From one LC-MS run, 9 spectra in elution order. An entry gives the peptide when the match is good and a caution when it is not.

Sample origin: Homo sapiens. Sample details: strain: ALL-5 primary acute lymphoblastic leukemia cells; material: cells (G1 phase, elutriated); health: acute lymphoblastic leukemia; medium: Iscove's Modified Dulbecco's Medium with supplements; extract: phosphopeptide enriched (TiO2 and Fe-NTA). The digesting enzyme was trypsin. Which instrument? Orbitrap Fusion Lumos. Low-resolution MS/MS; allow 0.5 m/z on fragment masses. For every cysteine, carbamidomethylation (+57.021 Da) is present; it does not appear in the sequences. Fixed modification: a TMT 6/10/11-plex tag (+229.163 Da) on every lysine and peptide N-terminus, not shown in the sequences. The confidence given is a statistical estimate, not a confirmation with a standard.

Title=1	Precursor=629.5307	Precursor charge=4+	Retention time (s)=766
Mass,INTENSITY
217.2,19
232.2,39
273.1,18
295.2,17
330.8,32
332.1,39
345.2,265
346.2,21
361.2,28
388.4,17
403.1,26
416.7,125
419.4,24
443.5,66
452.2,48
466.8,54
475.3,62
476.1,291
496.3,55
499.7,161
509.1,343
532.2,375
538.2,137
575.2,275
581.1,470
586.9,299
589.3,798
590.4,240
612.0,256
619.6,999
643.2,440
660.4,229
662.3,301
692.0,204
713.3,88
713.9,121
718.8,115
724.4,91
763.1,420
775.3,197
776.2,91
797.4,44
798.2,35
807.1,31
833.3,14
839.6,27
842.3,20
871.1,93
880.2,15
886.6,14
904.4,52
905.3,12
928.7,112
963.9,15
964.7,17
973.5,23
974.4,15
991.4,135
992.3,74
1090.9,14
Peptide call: DERSDS[Phospho]RAQAVSEDAGGNEGR
Assignment confidence: 85%
Competing matches: DERS[Phospho]DSRAQAVSEDAGGNEGR (15%)
Source protein: Eukaryotic translation initiation factor 3 subunit B (EIF3B, P55884)
Annotated peaks under the best match:
232.2 → y2
330.8 → y7 2+
345.2 → b1
361.2 → y3
416.7 → b5 2+
475.3 → y4
476.1 → b10 3+
496.3 → y10 2+
509.1 → b11 3+
532.2 → y5
538.2 → b12 3+
581.1 → y12 2+ or b13 3+
589.3 → y6
590.4 → y6 iso1
619.6 → b14 3+
643.2 → b15 3+
660.4 → y7
662.3 → b16 3+
713.3 → b10 2+
724.4 → y20 3+
763.1 → b11 2+
775.3 → y8
776.2 → y8 iso1
797.4 → b12-H2O 2+
871.1 → b13 2+
904.4 → y9
905.3 → y9 iso1
928.7 → b14 2+
991.4 → y10

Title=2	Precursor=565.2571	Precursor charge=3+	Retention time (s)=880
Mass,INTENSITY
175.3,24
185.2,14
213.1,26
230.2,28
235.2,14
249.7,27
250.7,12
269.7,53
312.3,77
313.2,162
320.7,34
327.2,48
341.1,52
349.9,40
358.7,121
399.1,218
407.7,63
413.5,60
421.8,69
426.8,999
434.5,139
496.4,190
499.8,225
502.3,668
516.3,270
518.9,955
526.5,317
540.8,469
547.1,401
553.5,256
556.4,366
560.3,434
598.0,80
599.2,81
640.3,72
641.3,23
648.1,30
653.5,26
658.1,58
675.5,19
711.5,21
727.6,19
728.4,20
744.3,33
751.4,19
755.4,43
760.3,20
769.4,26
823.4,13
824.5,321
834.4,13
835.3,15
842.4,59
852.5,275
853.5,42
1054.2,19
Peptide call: S[Phospho]CTPSPDQISHR
Assignment confidence: 55%
Competing matches: SCT[Phospho]PSPDQISHR (45%)
Source protein: Zinc finger CCCH-type antiviral protein 1 (ZC3HAV1, Q7Z2W4)
Annotated peaks under the best match:
175.3 → y1
312.3 → y2
320.7 → y5 2+
399.1 → y3
426.8 → y7 2+
518.9 → y9 2+
560.3 → b3-H3PO4
599.2 → b9-H3PO4 2+
658.1 → b3
711.5 → b11-H3PO4 2+
744.3 → b5-H3PO4
842.4 → b5
852.5 → y7
853.5 → y7 iso1

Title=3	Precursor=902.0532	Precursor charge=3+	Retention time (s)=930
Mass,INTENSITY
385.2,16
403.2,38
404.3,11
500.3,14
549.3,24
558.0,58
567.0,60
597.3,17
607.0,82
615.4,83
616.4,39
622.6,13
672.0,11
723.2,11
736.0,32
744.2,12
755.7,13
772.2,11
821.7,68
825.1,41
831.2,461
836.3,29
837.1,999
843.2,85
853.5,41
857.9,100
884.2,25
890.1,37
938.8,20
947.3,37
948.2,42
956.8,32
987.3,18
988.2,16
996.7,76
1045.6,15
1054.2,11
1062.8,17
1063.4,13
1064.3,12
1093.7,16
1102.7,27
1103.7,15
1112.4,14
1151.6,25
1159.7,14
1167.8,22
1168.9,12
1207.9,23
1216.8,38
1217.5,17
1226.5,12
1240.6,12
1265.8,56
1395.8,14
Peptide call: RTEARSS[Phospho]DEENGPPSS[Phospho]PDLDR
Assignment confidence: 50%
Competing matches: RTEARS[Phospho]SDEENGPPSS[Phospho]PDLDR (35%); RTEARSS[Phospho]DEENGPPS[Phospho]SPDLDR (5%); RT[Phospho]EARSSDEENGPPSS[Phospho]PDLDR (5%)
Source protein: Proline-rich AKT1 substrate 1 (AKT1S1, Q96B36)
Annotated peaks under the best match:
403.2 → y3
404.3 → y3 iso1
549.3 → b7 2+
558.0 → b8-H3PO4 2+
607.0 → b8 2+
615.4 → y5
736.0 → b10 2+
821.7 → b12 2+
843.2 → b5
948.2 → y8-H2O
996.7 → b16-H3PO4 2+
1102.7 → b18-H3PO4 2+
1207.9 → b19 2+
1216.8 → b20-H3PO4 2+

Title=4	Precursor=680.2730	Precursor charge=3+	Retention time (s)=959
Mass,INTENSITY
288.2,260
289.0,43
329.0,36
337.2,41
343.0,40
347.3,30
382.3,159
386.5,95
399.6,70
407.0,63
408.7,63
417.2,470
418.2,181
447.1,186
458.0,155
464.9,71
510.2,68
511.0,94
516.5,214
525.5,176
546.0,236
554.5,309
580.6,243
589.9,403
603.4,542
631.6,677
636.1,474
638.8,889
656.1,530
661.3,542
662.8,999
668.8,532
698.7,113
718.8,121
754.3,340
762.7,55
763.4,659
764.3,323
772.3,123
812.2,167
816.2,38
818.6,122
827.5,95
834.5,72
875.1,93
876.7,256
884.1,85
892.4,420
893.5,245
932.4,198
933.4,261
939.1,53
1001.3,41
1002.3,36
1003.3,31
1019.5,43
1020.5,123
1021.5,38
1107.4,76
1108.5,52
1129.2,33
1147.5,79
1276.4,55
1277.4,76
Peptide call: GSSS[Phospho]GSCSQECGEELR
Assignment confidence: 40%
Competing matches: GSS[Phospho]SGSCSQECGEELR (30%); GS[Phospho]SSGSCSQECGEELR (25%)
Source protein: TBC1 domain family member 8 (TBC1D8, O95759)
Annotated peaks under the best match:
288.2 → y2
382.3 → y6 2+
417.2 → y3
418.2 → y3 iso1
510.2 → b8 2+
511.0 → y8 2+
525.5 → b9-H3PO4 2+
554.5 → y9 2+
589.9 → b10-H3PO4 2+
603.4 → y5
638.8 → b10 2+
698.7 → b12-H3PO4 2+
718.8 → b11 2+
754.3 → b6-H2O
763.4 → y6
764.3 → y6 iso1
772.3 → b6
812.2 → b13 2+
827.5 → b14-H3PO4 2+
834.5 → b7-H3PO4
876.7 → y15 2+ or b14 2+
884.1 → b15-H3PO4 2+
892.4 → y7
893.5 → y7 iso1
932.4 → b7
1001.3 → b8-H2O
1019.5 → b8
1020.5 → y8
1021.5 → y8 iso1
1107.4 → y9
1108.5 → y9 iso1
1147.5 → b9
1276.4 → b10

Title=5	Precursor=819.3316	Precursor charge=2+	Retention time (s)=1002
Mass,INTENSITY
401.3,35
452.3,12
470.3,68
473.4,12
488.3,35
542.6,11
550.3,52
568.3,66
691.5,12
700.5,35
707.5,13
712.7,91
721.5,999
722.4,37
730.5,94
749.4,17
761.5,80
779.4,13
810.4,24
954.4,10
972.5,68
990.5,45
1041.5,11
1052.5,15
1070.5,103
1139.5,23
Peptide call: SRS[Phospho]WEDS[Phospho]PER
Assignment confidence: 75%
Competing matches: S[Phospho]RSWEDS[Phospho]PER (10%)
Source protein: Tight junction protein 2 (TJP2, Q9UDY2)
Annotated peaks under the best match:
401.3 → y3
470.3 → y4-H3PO4
473.4 → b2
550.3 → y4-H2O
568.3 → y4
810.4 → parent-H2O 2+
972.5 → b6-H3PO4
1052.5 → b6-H2O
1070.5 → b6
1139.5 → b7-H3PO4

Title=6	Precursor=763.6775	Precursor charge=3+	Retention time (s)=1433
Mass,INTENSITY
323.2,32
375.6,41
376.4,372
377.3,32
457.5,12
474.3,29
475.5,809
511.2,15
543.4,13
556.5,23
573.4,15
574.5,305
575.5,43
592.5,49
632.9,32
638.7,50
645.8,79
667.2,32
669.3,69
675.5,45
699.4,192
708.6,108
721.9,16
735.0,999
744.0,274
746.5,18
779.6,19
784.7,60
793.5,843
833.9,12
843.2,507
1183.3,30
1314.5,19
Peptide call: EQSAEEDAEAEVDNS[Phospho]K
Assignment confidence: 85%
Competing matches: another sequence or form (15%)
Source protein: Histone-lysine N-methyltransferase 2C (KMT2C, Q8NEZ4)
Annotated peaks:
376.4 → y1
377.3 → y1 iso1
543.4 → y2
556.5 → b3-H2O
574.5 → b3
575.5 → b3 iso1

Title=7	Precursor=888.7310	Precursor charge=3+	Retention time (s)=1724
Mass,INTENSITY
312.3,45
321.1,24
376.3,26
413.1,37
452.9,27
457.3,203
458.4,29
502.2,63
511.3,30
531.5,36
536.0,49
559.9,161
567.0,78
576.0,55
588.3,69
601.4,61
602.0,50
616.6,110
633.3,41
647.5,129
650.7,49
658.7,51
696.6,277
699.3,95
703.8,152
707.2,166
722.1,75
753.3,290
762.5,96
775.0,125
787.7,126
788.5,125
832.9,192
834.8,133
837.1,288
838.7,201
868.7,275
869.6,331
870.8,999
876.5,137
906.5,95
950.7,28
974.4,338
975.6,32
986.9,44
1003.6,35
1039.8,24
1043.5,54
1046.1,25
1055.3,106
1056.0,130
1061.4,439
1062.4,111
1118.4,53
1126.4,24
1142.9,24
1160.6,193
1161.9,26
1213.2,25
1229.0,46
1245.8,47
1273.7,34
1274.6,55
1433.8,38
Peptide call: SAS[Phospho]PHDVDLCLVSPCEFEHR
Assignment confidence: 75%
Competing matches: S[Phospho]ASPHDVDLCLVSPCEFEHR (20%)
Source protein: Microtubule-associated protein 1S (MAP1S, Q66K74)
Annotated peaks under the best match:
312.3 → y2
452.9 → b6 2+
457.3 → b3-H3PO4
458.4 → b3-H3PO4 iso1
502.2 → b7 2+
531.5 → y8 2+
559.9 → b8 2+
588.3 → y4
616.6 → b9 2+
647.5 → b10-H3PO4 2+
696.6 → b10 2+
699.3 → y5-H2O
703.8 → b11-H3PO4 2+
837.1 → b13-H2O 2+
974.4 → y7
975.6 → y7 iso1
1003.6 → b7
1043.5 → y8-H2O
1056.0 → y17 2+
1061.4 → y8
1062.4 → y8 iso1
1118.4 → b8
1160.6 → y9
1245.8 → b19 2+
1273.7 → y10
1433.8 → y11

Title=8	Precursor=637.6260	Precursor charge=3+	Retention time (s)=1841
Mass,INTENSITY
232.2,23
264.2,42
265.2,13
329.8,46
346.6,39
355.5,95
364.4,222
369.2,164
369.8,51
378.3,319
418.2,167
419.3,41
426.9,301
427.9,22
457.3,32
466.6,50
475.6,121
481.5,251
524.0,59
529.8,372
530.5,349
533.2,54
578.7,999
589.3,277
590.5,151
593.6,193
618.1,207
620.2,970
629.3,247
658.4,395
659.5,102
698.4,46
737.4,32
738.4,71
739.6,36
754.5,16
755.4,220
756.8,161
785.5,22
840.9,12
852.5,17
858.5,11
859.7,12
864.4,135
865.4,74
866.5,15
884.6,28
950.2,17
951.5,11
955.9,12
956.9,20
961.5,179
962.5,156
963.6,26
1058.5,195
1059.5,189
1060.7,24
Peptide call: S[Phospho]GTNSPPPPFSDWGR
Assignment confidence: 55%
Competing matches: SGT[Phospho]NSPPPPFSDWGR (20%); SGTNS[Phospho]PPPPFSDWGR (20%)
Source protein: F-box only protein 4 (FBXO4, Q9UKT5)
Annotated peaks under the best match:
232.2 → y2
369.2 → a1
418.2 → y3
419.3 → y3 iso1
426.9 → b7-H3PO4 2+
457.3 → b3-H3PO4
475.6 → b7 2+ or b8-H3PO4 2+
481.5 → y8 2+
524.0 → b9-H3PO4 2+
529.8 → y9 2+
533.2 → y4
578.7 → y10 2+
620.2 → y5
658.4 → b5-H3PO4
659.5 → b5-H3PO4 iso1
698.4 → b12-H3PO4 2+
755.4 → b6-H3PO4
852.5 → b7-H3PO4
864.4 → y7
865.4 → y7 iso1
961.5 → y8
1058.5 → y9

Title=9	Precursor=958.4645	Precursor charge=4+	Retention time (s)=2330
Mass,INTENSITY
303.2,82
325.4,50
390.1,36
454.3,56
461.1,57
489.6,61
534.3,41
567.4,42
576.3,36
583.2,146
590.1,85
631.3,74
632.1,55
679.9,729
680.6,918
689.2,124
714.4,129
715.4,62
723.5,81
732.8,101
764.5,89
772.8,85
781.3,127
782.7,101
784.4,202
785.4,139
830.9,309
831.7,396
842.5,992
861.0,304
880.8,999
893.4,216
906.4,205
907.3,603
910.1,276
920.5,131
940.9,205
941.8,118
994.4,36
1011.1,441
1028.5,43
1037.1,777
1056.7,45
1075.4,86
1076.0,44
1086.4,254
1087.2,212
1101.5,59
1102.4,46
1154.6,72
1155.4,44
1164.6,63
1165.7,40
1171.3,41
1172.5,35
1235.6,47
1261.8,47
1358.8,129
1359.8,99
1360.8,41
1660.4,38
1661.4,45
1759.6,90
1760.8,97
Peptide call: FQNSS[Phospho]VEDDDDVVFIEPVQPPPPSVPVVADQR
Assignment confidence: 50%
Competing matches: FQNS[Phospho]SVEDDDDVVFIEPVQPPPPSVPVVADQR (40%)
Source protein: Zinc finger MYM-type protein 2 (ZMYM2, Q9UBW7)
Annotated peaks under the best match:
303.2 → y2
534.3 → y10 2+
583.2 → y11 2+
631.3 → y12 2+
679.9 → y13 2+
781.3 → b11 2+
784.4 → y7
830.9 → b12 2+
906.4 → y17 2+
1075.4 → b16 2+
1086.4 → y20 2+
1101.5 → b7
1102.4 → b7 iso1
1164.6 → y11
1165.7 → y11 iso1
1261.8 → y12
1358.8 → y13
1359.8 → y13 iso1
1759.6 → b13
1760.8 → b13 iso1